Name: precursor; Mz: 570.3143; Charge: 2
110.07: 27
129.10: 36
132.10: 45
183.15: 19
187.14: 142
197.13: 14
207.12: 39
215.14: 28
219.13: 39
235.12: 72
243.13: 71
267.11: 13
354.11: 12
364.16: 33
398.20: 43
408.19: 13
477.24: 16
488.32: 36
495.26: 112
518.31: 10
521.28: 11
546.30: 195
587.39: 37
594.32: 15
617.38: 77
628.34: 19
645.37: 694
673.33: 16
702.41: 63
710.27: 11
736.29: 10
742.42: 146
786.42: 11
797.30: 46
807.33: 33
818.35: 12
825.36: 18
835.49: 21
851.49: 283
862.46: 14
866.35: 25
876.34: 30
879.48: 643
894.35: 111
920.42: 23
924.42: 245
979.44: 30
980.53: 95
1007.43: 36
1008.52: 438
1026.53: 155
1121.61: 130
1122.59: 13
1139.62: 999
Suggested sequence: RLFEVPHEL, probability 0.99
Molecular formula: C53H82N14O14
Monoisotopic mass: 1138.6135 Da
Precursor error: +0.5 ppm
Explained intensity: 74%
Bonds covered: 5 of 8
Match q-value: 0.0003
Measured neutral mass: 1138.614 Da
Residues the ladder does not order: R1-E4
Fragment assignments: {"110.07": "Imm-H", "132.10": "y1", "197.13": "internal-VP", "207.12": "internal-PH-CO", "235.12": "internal-PH", "243.13": "y2-H2O", "267.11": "internal-HE", "364.16": "internal-PHE", "398.20": "y3", "477.24": "y4-H2O", "495.26": "y4", "518.31": "a4", "546.30": "b4", "594.32": "y5", "617.38": "a5", "628.34": "b5-NH3", "645.37": "b5", "742.42": "b6", "851.49": "a7", "862.46": "b7-NH3", "879.48": "b7", "980.53": "a8", "1008.52": "b8", "1139.62": "p"}

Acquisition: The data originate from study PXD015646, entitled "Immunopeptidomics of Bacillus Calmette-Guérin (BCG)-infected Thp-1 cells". Data were acquired on peptides that had not been treated with a protease. Note that the instrument was Orbitrap Fusion Lumos.